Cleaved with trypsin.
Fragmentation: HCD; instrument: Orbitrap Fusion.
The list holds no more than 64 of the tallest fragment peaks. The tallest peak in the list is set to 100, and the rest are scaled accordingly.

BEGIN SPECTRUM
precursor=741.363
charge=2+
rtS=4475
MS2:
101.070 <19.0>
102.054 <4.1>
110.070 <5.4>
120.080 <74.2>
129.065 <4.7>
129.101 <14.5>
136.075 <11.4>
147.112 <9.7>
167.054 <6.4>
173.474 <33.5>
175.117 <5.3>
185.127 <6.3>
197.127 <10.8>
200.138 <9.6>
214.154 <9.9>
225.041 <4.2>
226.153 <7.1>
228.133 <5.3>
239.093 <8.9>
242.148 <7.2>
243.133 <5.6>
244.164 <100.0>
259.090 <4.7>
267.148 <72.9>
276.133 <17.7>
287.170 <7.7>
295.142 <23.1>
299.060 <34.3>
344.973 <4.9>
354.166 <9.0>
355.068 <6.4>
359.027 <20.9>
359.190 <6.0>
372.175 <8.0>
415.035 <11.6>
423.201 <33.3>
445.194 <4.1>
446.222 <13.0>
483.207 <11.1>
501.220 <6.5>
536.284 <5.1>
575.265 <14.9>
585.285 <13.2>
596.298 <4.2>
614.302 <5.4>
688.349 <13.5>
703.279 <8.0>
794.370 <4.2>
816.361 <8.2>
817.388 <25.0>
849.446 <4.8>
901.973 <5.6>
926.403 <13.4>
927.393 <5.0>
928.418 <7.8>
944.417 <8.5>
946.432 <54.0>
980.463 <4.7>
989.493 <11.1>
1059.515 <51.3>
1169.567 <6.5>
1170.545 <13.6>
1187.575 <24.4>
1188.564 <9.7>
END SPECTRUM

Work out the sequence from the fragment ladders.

Precursor record: m/z 741.363 | charge 2+ | neutral mass 1480.711 Da.

Starting from water plus a proton (19.018), the y series reads from the C-terminus:
y1 147.112: +128.094 = K
y2 244.164: +97.052 = P
y3 359.190: +115.026 = D
y4 446.222: +87.032 = S
y5 575.265: +129.043 = E
y6 688.349: +113.084 = L/I
y7 817.388: +129.039 = E
y8 946.432: +129.044 = E
y9 1059.515: +113.083 = L/I
y10 1187.575: +128.060 = Q
Remainder from the last y ion to MH+: 294.14 = tentatively F + F

b ladder, starting at 1.007 for a proton, read from the N-terminus:
b2 295.142: +294.135 = tentatively F + F
b3 423.201: +128.059 = Q
b4 536.284: +113.083 = L/I
b6 794.370: +258.086 = tentatively E + E

These steps get as far as [294.135 Da]QLEELESDPK, leaving the gaps open. Leu and Ile weigh the same, so both are written L.

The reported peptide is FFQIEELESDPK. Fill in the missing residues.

- FF: calculated 294.137, observed 294.135
Total: 1480.709 Da calculated, 1480.711 Da from the precursor.

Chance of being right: 0.99
Assigned peaks: 244.164 (y2), 120.080 (imm(F)), 267.148 (a2), 946.432 (y8), 1059.515 (y9), 423.201 (b3), 817.388 (y7), 1187.575 (y10), 295.142 (b2), 101.070 (imm(Q)), 276.133 (internal-FQ), 575.265 (y5), 129.101 (y1-H2O), 1170.545 (y10-NH3), 688.349 (y6), 585.285 (y10-H2O(2+)), 446.222 (y4), 214.154 (internal-QI-CO), 147.112 (y1), 354.166 (internal-IEE-H2O), 372.175 (internal-IEE), 928.418 (y8-H2O), 242.148 (internal-QI), 226.153 (y2-H2O), 1169.567 (y10-H2O), 501.220 (internal-EELE), 359.190 (y3), 243.133 (internal-IE), 536.284 (b4), 259.090 (internal-EE), 794.370 (b6), 102.054 (imm(E))